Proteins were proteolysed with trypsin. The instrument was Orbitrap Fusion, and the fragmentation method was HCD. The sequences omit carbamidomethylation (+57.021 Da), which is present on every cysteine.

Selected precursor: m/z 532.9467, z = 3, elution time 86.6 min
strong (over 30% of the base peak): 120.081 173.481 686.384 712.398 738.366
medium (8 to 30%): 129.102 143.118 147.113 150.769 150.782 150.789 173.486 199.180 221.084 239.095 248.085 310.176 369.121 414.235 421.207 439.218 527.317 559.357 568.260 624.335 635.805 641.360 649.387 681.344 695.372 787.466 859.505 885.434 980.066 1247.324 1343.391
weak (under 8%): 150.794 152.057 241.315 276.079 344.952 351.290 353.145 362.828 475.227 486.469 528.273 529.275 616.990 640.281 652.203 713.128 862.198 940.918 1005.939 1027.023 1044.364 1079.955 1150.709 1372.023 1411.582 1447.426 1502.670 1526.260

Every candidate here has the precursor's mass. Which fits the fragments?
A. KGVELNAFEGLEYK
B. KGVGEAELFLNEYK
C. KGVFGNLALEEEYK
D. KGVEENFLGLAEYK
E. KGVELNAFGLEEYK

E; KGVELNAFGLEEYK. b and y ions matched: 9 for A, 4 for B, 4 for C, 4 for D and 11 for E.

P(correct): 0.99
Fragment annotation: {"imm. F": 120.081, "y1-H2O+": 129.102, "y1+": 147.113, "y2+": 310.176, "b4+": 414.235, "y3-H2O+": 421.207, "y3+": 439.218, "b5+": 527.317, "y4+": 568.260, "b6-NH3+": 624.335, "b6+": 641.360, "y5+": 681.344, "b7-NH3+": 695.372, "b7+": 712.398, "y6+": 738.366, "y7+": 885.434}